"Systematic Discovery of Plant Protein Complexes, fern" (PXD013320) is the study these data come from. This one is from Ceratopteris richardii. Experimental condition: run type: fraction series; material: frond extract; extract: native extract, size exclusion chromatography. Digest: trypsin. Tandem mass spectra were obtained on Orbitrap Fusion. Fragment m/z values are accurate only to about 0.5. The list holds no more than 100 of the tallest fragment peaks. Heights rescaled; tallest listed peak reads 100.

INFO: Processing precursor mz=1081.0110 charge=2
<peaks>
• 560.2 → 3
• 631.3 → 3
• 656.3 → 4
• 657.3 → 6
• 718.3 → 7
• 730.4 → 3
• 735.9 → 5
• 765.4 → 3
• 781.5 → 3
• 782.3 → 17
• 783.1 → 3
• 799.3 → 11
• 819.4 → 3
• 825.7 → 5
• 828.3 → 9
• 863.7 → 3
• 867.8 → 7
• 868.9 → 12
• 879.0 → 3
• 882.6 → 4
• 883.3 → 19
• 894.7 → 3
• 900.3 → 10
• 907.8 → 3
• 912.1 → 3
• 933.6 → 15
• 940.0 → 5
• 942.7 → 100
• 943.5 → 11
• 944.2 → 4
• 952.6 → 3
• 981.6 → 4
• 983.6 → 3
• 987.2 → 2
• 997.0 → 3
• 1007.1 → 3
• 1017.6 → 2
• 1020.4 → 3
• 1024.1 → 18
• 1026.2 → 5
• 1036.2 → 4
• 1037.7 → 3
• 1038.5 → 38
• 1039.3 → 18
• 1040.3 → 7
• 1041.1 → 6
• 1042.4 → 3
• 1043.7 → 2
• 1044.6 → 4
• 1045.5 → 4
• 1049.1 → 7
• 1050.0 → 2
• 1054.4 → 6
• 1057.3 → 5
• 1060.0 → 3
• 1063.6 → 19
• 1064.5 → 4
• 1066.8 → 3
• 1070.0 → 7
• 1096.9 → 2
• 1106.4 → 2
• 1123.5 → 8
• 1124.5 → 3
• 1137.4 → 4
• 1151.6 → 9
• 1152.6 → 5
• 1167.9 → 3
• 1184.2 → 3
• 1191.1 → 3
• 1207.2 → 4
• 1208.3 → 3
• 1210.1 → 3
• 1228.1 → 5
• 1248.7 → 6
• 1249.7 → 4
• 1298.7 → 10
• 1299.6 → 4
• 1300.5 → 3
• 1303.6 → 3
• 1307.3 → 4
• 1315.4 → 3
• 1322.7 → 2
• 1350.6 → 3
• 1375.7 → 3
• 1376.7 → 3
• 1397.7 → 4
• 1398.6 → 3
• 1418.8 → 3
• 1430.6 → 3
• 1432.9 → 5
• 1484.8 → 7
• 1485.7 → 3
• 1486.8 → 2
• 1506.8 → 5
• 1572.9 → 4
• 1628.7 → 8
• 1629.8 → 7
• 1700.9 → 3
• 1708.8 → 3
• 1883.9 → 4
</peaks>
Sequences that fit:
  NYPSAGSSVM(+15.99)LPLTASDGYSK | almost certain
PTMs: oxidation on M10; Formula: C93H145N23O34S; Share of listed intensity explained: 44%; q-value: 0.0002; Protein: Galactose oxidase (KP509_29G012300, A0A8T2R4N8); Position in protein: 258-278; Residues whose order the peaks leave open: P3-A5, G6-S7, P12-L13, T14-A15, S16-K21
Marked peaks: {"y6": 656.3, "y8": 828.3, "y10": 1038.5, "y11": 1151.6, "y12": 1298.7, "y13": 1397.7, "y14": 1484.8, "y16": 1628.7, "y19": 1883.9, "y19^2": 942.7, "y20^2": 1024.1, "b11": 1123.5, "y10-H2O": 1020.4, "y19-H2O^2": 933.6, "b11-NH3": 1106.4, "y10+i": 1039.3, "b11+i": 1124.5, "y11+i": 1152.6, "y12+i": 1299.6, "y13+i": 1398.6, "y14+i": 1485.7, "y16+i": 1629.8}